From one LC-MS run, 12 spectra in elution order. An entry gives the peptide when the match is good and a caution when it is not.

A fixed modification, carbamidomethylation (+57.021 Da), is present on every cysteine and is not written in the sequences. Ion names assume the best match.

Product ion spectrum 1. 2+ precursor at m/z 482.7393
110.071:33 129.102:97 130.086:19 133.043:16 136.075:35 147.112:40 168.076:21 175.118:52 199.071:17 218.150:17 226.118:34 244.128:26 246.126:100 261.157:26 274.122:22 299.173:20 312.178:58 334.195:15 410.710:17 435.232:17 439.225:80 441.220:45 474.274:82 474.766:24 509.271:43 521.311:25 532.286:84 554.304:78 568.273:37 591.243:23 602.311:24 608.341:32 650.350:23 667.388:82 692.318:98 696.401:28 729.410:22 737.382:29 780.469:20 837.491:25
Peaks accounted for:
| m/z | ion |
|---|---|
| 147.112 | y1 |
| 261.157 | y2 |
| 521.311 | y4 |
| 650.350 | y5 |
| 737.382 | y6 |
| 410.710 | y7^2 |
| 439.225 | y8^2 |
| 591.243 | b6 |
| 129.102 | y1-18 |
| 130.086 | y1-17 |
| 244.128 | y2-17 |
Sequence: SGT[Dehydrated]SEFLNK
How sure: 0.65
Lower-ranked matches: S[Dehydrated]GTSEFLNK (0.20); something else (0.15)

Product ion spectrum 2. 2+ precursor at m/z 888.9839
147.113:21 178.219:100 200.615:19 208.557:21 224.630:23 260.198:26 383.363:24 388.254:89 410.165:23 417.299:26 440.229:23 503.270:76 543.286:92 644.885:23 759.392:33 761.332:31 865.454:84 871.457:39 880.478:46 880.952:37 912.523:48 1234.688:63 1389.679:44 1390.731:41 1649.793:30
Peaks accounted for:
| m/z | ion |
|---|---|
| 147.113 | y1 |
| 260.198 | y2 |
| 388.254 | y4 |
| 912.523 | y9 |
| 1234.688 | y12 |
| 543.286 | b4 |
| 865.454 | b7 |
| 759.392 | b14^2 |
| 880.478 | p-17^2 |
Sequence: RKEEPPQPQLAN[Deamidated]GALK
How sure: 0.80
Lower-ranked matches: something else (0.20)

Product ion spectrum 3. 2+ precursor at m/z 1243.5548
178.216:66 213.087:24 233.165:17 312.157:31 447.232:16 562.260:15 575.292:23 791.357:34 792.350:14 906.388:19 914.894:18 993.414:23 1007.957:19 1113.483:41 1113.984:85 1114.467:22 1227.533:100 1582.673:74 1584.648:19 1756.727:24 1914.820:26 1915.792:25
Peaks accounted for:
| m/z | ion |
|---|---|
| 447.232 | y5 |
| 575.292 | y7 |
| 791.357 | y9 |
| 906.388 | y10 |
| 993.414 | y11 |
| 1227.533 | y13 |
| 1582.673 | y16 |
| 1756.727 | y18 |
| 1914.820 | y20 |
| 1113.483 | y23^2 |
| 233.165 | a2 |
| 213.087 | PD internal |
| 312.157 | PDV internal |
| 1113.984 | y23^2+i |
Sequence: FLPDVSASSPEEPHSDSEGAGSGAR
How sure: 0.90

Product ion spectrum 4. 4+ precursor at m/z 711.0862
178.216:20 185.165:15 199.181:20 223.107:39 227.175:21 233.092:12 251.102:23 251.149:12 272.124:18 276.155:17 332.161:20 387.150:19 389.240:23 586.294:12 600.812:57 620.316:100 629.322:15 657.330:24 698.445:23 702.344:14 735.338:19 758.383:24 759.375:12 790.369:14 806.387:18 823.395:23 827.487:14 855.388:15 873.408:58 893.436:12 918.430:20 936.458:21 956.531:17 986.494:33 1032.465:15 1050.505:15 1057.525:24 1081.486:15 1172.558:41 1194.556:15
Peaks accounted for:
| m/z | ion |
|---|---|
| 586.294 | y5 |
| 657.330 | y6 |
| 758.383 | y7 |
| 873.408 | y8 |
| 986.494 | y9 |
| 1057.525 | y10 |
| 1172.558 | y11 |
| 893.436 | y26^3 |
| 251.102 | b2 |
| 855.388 | y8-18 |
| 233.092 | b2-18 |
| 332.161 | b3-18 |
| 702.344 | b6-17 |
| 223.107 | a2 |
| 272.124 | AEA internal |
| 387.150 | AEAN[Deamidated] internal |
Sequence: YSVLQQHAEAN[Deamidated]GVDGVDALDTASHTNK
How sure: 0.85
Lower-ranked matches: something else (0.15)

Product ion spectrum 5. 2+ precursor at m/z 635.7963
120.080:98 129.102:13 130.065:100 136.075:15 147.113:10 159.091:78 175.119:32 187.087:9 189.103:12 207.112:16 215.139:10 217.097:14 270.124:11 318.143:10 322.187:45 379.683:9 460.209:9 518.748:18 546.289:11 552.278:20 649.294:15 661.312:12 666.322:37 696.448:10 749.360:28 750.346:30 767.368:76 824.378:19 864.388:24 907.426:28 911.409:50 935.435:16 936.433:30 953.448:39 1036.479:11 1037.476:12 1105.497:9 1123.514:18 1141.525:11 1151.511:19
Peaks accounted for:
| m/z | ion |
|---|---|
| 175.119 | y1 |
| 322.187 | y2 |
| 552.278 | y4 |
| 666.322 | y5 |
| 767.368 | y6 |
| 953.448 | y7 |
| 1036.479 | y8 |
| 518.748 | y8^2 |
| 1123.514 | y9 |
| 318.143 | b3 |
| 649.294 | y5-17 |
| 749.360 | y6-18 |
| 750.346 | y6-17 |
| 935.435 | y7-18 |
| 1105.497 | y9-18 |
| 217.097 | b2-18 |
| 207.112 | a2 |
| 270.124 | T[Dehydrated]W internal |
| 120.080 | imm. F |
| 159.091 | imm. W |
| 1037.476 | y8+i |
Sequence: FST[Dehydrated]WTNTEFR
How sure: 0.75
Lower-ranked matches: FS[Dehydrated]TWTNTEFR (0.15)

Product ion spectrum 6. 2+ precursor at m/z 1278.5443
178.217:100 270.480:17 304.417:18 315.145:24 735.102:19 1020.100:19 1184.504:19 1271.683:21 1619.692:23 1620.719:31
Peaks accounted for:
| m/z | ion |
|---|---|
| 1619.692 | y14 |
| 315.145 | b2 |
Sequence: WQYGQWSPCQVQEAQCGEGTR via the M+1 peak
How sure: 0.60
Lower-ranked matches: something else (0.40)

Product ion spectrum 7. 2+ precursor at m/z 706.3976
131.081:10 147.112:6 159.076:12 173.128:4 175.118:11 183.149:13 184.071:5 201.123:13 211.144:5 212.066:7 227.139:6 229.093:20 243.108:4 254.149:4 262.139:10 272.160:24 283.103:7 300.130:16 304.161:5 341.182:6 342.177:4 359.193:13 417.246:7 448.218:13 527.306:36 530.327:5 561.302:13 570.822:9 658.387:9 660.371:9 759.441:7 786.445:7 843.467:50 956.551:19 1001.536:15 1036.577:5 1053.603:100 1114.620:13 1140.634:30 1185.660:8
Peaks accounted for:
| m/z | ion |
|---|---|
| 175.118 | y1 |
| 304.161 | y2 |
| 417.246 | y3 |
| 530.327 | y4 |
| 658.387 | y5 |
| 786.445 | y6 |
| 843.467 | y7 |
| 956.551 | y8 |
| 1053.603 | y9 |
| 527.306 | y9^2 |
| 1140.634 | y10 |
| 570.822 | y10^2 |
| 159.076 | b2 |
| 272.160 | b3 |
| 359.193 | b4 |
| 1036.577 | y9-17 |
| 254.149 | b3-18 |
| 341.182 | b4-18 |
| 131.081 | a2 |
| 173.128 | LS-28 internal |
| 183.149 | PL-28 internal |
| 201.123 | LS internal |
| 211.144 | PL internal |
Sequence: SALSPLGQQLLER
How sure: 0.99

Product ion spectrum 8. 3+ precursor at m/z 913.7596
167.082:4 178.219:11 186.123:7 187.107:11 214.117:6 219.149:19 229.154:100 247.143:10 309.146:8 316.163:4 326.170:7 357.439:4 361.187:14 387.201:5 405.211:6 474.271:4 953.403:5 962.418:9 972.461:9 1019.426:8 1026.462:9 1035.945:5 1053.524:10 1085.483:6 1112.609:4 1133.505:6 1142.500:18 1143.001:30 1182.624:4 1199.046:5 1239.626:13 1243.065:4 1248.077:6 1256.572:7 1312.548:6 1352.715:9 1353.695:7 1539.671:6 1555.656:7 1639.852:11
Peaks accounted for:
| m/z | ion |
|---|---|
| 229.154 | y2 |
| 247.143 | b2 |
| 405.211 | b4 |
| 972.461 | b9 |
| 1555.656 | b14 |
| 1142.500 | b20^2 |
| 1199.046 | b21^2 |
| 326.170 | y3-17 |
| 1539.671 | y13-17 |
| 316.163 | b3-18 |
| 387.201 | b4-18 |
| 953.403 | b17-17^2 |
| 1026.462 | b18-18^2 |
| 1133.505 | b20-18^2 |
| 219.149 | a2 |
| 187.107 | VS internal |
| 1143.001 | b20^2+i |
Sequence: FVSAIEGMHPNQEDHETFVDINPL
How sure: 0.90

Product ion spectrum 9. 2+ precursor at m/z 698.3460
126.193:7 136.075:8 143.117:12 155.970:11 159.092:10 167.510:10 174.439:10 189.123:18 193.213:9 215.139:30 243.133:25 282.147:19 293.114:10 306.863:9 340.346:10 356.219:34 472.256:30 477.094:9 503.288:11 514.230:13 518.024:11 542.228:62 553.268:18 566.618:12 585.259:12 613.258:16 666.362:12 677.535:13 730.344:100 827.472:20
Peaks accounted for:
| m/z | ion |
|---|---|
| 189.123 | y2 |
| 730.344 | y7 |
| 243.133 | b2 |
| 356.219 | b3 |
| 503.288 | b4 |
| 666.362 | b5 |
| 215.139 | a2 |
| 282.147 | PPS internal |
| 542.228 | PPSME internal |
| 136.075 | imm. Y |
Sequence: ELLFYPPSMEAV
How sure: 0.80
Lower-ranked matches: something else (0.20)

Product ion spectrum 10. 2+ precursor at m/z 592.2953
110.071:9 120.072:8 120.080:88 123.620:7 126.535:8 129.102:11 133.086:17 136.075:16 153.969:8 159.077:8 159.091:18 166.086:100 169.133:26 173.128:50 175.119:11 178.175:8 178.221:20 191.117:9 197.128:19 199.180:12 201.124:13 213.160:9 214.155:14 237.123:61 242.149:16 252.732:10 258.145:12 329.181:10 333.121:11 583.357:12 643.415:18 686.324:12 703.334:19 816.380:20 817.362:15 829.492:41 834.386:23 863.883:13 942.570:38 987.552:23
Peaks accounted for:
| m/z | ion |
|---|---|
| 166.086 | y1 |
| 237.123 | y2 |
| 201.124 | b2 |
| 258.145 | b3 |
| 703.334 | b7 |
| 834.386 | b8 |
| 686.324 | b7-17 |
| 816.380 | b8-18 |
| 817.362 | b8-17 |
| 173.128 | a2 |
| 333.121 | SNM internal |
| 120.080 | imm. F |
Sequence: TVGMLSNMIAF
How sure: 0.99

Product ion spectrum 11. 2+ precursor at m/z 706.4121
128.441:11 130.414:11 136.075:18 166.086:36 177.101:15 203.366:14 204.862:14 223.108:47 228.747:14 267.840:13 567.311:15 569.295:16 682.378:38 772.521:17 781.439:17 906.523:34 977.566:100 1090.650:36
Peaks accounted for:
| m/z | ion |
|---|---|
| 166.086 | y1 |
| 223.108 | y2 |
| 906.523 | b9 |
| 977.566 | b10 |
| 1090.650 | b11 |
| 569.295 | PITGEA internal |
Sequence: LPVVPITGEALVGF
How sure: 0.90

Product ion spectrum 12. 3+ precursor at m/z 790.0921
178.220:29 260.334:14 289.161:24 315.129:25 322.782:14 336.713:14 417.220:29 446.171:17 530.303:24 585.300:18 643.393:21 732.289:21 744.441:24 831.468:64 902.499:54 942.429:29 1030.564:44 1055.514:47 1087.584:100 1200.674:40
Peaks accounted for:
| m/z | ion |
|---|---|
| 289.161 | y2 |
| 417.220 | y3 |
| 530.303 | y4 |
| 643.393 | y5 |
| 744.441 | y6 |
| 831.468 | y7 |
| 902.499 | y8 |
| 1030.564 | y10 |
| 1087.584 | y11 |
| 1200.674 | y12 |
| 315.129 | b3 |
| 446.171 | b4 |
| 732.289 | b7 |
| 942.429 | b9 |
| 1055.514 | b10 |
Sequence: N[Deamidated]AQMAQSPILLLGGAASTLLQNR
How sure: 0.90
Lower-ranked matches: NAQ[Deamidated]MAQSPILLLGGAASTLLQNR (0.05)

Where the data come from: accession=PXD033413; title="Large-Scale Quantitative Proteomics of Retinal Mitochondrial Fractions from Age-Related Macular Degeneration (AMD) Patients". Sample species: Homo sapiens. Sample details: material: retinal pigment epithelium, organelle-enriched fraction; clinical group: early AMD (Minnesota Grading System stage 2). The protease used was trypsin. The experiment used Orbitrap Fusion Lumos as its mass spectrometer.